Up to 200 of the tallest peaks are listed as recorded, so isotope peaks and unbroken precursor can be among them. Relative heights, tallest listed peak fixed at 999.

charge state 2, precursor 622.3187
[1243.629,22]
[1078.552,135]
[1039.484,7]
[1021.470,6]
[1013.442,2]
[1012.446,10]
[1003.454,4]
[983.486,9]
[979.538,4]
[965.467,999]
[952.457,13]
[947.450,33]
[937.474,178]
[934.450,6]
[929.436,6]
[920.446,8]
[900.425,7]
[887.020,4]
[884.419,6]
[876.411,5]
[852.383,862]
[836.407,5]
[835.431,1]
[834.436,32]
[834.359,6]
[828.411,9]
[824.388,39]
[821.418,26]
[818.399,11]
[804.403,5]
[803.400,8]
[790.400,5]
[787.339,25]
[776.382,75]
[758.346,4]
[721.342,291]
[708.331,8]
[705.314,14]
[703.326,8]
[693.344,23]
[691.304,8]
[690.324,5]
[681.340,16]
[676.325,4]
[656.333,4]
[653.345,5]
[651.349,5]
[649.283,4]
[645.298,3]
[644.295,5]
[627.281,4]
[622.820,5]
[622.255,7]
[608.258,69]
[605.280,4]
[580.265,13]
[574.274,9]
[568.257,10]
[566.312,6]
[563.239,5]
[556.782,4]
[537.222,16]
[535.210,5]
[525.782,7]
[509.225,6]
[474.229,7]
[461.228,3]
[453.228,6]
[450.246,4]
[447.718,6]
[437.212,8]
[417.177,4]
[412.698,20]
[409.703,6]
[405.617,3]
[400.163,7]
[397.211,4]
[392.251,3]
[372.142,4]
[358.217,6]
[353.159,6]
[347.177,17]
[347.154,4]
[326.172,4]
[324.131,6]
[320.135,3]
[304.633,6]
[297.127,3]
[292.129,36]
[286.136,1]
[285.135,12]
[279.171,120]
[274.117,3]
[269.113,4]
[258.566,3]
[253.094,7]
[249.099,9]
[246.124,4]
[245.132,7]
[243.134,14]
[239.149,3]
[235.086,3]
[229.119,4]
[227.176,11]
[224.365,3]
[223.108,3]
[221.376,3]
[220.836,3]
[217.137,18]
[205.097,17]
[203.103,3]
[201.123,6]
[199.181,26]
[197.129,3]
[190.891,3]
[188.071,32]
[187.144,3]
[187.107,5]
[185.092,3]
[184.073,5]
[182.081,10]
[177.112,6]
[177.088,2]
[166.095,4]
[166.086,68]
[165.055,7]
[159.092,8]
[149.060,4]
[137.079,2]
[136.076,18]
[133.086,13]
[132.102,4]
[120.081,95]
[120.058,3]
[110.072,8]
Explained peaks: 166.086: y1+, 279.171: y2+, 392.251: y3+, 285.135: b2+, 400.163: b3+, 537.222: b4+, 608.258: b5+, 304.633: b5++, 721.342: b6+, 852.383: b7+, 965.467: b8+, 1078.552: b9+, 703.326: b6-H2O+, 947.450: b8-H2O+, 474.229: b8-H2O++, 509.225: a4+, 580.265: a5+, 693.344: a6+, 824.388: a7+, 937.474: a8+, 1243.629: parent+, 199.181: int(II-CO), 217.137: int(LM-CO), 227.176: int(II), 245.132: int(LM), 253.094: int(HD), 324.131: int(DHA), 358.217: int(LMI), 437.212: int(DHAL), 453.228: int(HALM), 110.072: immonium H, 120.081: immonium F, 286.136: b2+ iso1
Proposed peptide: FHDHALMIIF
Conf.: 0.99
Modifications: none
Formula: C60H86N14O13S
Theoretical neutral mass: 1242.6219 Da
Precursor error: +0.7 ppm
Bonds covered: 8 of 9
Protein: Cytochrome c oxidase subunit 2 (MT-CO2, P00403)
Species: Homo sapiens
Stretches of unproven order: F1-H2

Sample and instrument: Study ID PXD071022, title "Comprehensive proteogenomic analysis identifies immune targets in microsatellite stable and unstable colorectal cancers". The sample was sourced from Homo sapiens. Experimental condition: material: primary tumor tissue (colon); clinical group: colorectal adenocarcinoma; extract: HLA class I peptides (W6/32 immunoprecipitation). No protease was added before measurement. The spectra were recorded on Orbitrap Ascend.